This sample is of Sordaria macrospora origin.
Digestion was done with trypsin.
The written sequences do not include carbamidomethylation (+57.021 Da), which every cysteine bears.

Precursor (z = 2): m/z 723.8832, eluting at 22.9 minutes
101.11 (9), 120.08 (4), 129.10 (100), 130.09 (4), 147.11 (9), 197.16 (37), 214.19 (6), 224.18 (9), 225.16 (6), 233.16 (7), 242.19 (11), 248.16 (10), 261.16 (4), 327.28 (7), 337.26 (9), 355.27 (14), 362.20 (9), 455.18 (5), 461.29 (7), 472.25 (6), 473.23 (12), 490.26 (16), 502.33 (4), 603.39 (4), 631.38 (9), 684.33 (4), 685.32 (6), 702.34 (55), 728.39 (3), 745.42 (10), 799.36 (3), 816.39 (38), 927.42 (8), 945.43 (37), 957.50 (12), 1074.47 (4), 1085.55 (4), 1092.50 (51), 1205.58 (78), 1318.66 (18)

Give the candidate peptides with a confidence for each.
{"KILFENPDQNTK": 0.99}

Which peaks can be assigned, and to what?
101.11 [a1]; 120.08 [F immonium]; 129.10 [y1-H2O]; 130.09 [y1-NH3]; 147.11 [y1]; 214.19 [a2]; 224.18 [b2-H2O]; 225.16 [b2-NH3]; 233.16 [LF-CO internal]; 242.19 [b2]; 248.16 [y2]; 261.16 [LF internal]; 327.28 [a3]; 337.26 [b3-H2O]; 355.27 [b3]; 362.20 [y3]; 472.25 [y4-H2O]; 473.23 [y4-NH3]; 490.26 [y4]; 603.39 [a5]; 631.38 [b5]; 684.33 [y6-H2O]; 685.32 [y6-NH3]; 702.34 [y6]; 745.42 [b6]; 799.36 [y7-NH3]; 816.39 [y7]; 927.42 [y8-H2O]; 945.43 [y8]; 957.50 [b8]; 1085.55 [b9]; 1092.50 [y9]; 1205.58 [y10]; 1318.66 [y11]

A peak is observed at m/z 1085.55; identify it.
m/z 1085.55 = b9; the first 9 residues (KILFENPDQ), charge 1+.

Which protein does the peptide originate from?
26S proteasome regulatory subunit 4 homolog (SMACR_03926, A0A8S8ZW13), residues 369 to 380.